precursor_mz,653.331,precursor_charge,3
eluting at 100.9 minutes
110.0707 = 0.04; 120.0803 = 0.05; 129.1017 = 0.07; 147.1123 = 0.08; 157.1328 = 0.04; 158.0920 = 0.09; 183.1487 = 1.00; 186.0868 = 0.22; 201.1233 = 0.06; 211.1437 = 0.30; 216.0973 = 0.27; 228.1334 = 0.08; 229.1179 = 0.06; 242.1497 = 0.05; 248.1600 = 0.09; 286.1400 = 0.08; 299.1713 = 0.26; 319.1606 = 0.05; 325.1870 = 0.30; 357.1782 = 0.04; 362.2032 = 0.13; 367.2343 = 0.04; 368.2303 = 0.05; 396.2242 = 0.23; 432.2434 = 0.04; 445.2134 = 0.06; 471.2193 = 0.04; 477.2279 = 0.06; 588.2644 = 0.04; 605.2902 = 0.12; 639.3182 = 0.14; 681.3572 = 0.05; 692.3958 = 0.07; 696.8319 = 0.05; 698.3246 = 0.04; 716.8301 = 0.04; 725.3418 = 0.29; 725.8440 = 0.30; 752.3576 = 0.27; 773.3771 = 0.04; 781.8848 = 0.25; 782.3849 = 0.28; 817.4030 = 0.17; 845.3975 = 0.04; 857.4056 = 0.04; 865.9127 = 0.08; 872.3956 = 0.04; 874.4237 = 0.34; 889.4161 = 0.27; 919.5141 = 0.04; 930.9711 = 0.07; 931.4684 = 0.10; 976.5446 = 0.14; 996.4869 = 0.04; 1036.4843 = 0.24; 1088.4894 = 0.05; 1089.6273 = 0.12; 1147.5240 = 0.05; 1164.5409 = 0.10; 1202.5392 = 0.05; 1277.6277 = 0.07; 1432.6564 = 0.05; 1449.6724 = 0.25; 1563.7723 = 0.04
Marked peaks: y1+ 147.1123, y2+ 248.1600, y3+ 362.2032, y4+ 477.2279, y5+ 605.2902, y6+ 752.3576, y7+ 889.4161, y7++ 445.2134, y8+ 1036.4843, y9+ 1164.5409, y10+ 1277.6277, y10++ 639.3182, y11++ 696.8319, y12+ 1449.6724, y12++ 725.3418, y13++ 781.8848, y14++ 817.4030, y15++ 874.4237, y16++ 930.9711, b2+ 211.1437, b3+ 325.1870, b4+ 396.2242, b7+ 681.3572, y1-H2O+ 129.1017, y5-NH3+ 588.2644, y7-NH3+ 872.3956, y9-NH3+ 1147.5240, y12-NH3+ 1432.6564, y12-NH3++ 716.8301, y13-NH3++ 773.3771, y15-NH3++ 865.9127, a2+ 183.1487, a4+ 368.2303, int NA-CO 158.0920, int NA 186.0868, int DL-CO 201.1233, int NT 216.0973, int IN 228.1334, int DL 229.1179, int LQ 242.1497, int IGD 286.1400, int INA 299.1713, int DLQ 357.1782, immonium H 110.0707, immonium F 120.0803, y12++ isotope 725.8440, y13++ isotope 782.3849, y16++ isotope 931.4684
Sequence: PINAIGDLQFHFQDNTK - 99%
Elemental formula: C88H132N24O27 | Calculated monoisotopic mass: 1956.9694 Da | Intensity explained: 90% | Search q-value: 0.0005

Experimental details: Sample conditions: organism: Saccharomyces cerevisiae. Proteolytic enzyme: trypsin. These are HCD spectra.